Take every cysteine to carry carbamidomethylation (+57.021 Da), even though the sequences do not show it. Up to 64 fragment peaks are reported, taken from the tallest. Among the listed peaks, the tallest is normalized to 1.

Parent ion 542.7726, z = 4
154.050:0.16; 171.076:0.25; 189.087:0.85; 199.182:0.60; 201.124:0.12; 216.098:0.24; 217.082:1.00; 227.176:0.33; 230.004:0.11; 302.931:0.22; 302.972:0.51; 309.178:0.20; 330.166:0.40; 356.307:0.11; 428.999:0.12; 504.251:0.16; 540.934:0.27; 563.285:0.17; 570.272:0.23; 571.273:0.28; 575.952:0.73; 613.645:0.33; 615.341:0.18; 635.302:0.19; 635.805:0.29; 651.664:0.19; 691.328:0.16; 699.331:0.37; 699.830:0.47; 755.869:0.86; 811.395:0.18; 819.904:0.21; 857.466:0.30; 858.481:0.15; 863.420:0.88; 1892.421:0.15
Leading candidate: SELLSQLQQHEEESRAQR, probability 99%
Modified residues: none
Calculated monoisotopic mass: 2167.0618 Da
Mass error: -0.2 ppm
Share of listed intensity explained: 73%
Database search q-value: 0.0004
Protein's organism: Homo sapiens
Neutral mass: 2167.061 Da
Peak annotations: a2 at 189.087, internal LL-CO at 199.182, internal LS at 201.124, internal SQ at 216.098, b2 at 217.082, internal LL at 227.176, y5++ at 309.178, b3 at 330.166, y12+++ at 504.251, y9++ at 571.273, y14+++ at 575.952, y15+++ at 613.645, y10++ at 635.302, y10++ isotope at 635.805, y11++ at 699.331, y11++ isotope at 699.830, y12++ at 755.869, y13-NH3++ at 811.395, y13++ at 819.904, y14++ at 863.420

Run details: The specimen is from Homo sapiens. Sample details: strain: HEK293; material: cells; extract: FLAG immunoprecipitation. Protein cleavage by trypsin. Recorded with HCD fragmentation (instrument: Q Exactive HF).